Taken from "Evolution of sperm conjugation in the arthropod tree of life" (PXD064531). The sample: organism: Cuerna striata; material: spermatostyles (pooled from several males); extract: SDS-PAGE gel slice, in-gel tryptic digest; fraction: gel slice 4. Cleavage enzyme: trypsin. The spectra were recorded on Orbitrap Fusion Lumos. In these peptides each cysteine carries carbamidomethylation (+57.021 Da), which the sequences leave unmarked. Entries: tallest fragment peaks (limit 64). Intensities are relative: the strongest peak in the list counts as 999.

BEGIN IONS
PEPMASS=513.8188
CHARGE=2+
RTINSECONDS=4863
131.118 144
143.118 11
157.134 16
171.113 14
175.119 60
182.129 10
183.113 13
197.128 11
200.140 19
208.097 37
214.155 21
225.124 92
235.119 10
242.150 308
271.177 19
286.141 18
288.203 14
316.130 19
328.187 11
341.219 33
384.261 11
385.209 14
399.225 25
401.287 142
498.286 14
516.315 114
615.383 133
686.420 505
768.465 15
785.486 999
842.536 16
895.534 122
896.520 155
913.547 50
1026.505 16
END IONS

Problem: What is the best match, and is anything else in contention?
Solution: LQVAVDLLR [almost certain]

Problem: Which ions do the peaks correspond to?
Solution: 175.119 is y1, 288.203 is y2, 401.287 is y3, 516.315 is y4, 615.383 is y5, 686.420 is y6, 785.486 is y7, 913.547 is y8, 242.150 is b2, 341.219 is b3, 271.177 is y2-NH3, 384.261 is y3-NH3, 768.465 is y7-NH3, 895.534 is y8-H2O, 896.520 is y8-NH3, 225.124 is b2-NH3, 214.155 is a2, 143.118 is VA-CO internal, 171.113 is VA internal, 286.141 is AVD internal, 328.187 is VDL internal, 385.209 is VAVD internal, 399.225 is AVDL internal

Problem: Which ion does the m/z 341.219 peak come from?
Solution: m/z 341.219 represents b3, namely the first 3 residues (LQV), charge 1+.